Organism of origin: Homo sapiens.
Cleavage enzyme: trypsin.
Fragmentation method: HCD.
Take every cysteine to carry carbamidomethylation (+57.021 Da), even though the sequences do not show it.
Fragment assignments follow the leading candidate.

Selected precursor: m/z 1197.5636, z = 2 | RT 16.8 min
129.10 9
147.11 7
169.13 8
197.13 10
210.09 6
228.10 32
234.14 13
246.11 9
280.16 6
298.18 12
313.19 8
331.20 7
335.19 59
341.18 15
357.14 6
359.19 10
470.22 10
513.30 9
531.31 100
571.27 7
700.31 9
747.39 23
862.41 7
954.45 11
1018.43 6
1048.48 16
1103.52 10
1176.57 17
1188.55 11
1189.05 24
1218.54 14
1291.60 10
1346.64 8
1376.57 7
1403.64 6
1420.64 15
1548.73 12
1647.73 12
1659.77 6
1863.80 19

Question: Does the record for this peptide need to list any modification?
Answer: Modifications to report: none.

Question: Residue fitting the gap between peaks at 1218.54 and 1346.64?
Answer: Subtraction gives 128.10, which matches the residue mass of lysine (K) (128.09).

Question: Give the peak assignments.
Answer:
147.11: y1
234.14: y2
335.19: y3
531.31: y5
747.39: y7
862.41: y8
1048.48: y10
1176.57: y11
1291.60: y12
1420.64: y13
1548.73: y14
246.11: b3
359.19: b4
1103.52: b10
1218.54: b11
1346.64: b12
1647.73: b15
1863.80: b17
129.10: y1-H2O
513.30: y5-H2O
1659.77: y15-NH3
228.10: b3-H2O
341.18: b4-H2O
470.22: b5-H2O
571.27: b6-H2O
700.31: b7-H2O
331.20: a4
1188.55: prec-H2O++
1189.05: prec-NH3++
169.13: internal PV-CO
197.13: internal PV
280.16: internal PVT-H2O
298.18: internal PVT

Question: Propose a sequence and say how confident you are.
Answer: GSTIETEQKEDKGEDSEPVTSK (near certain)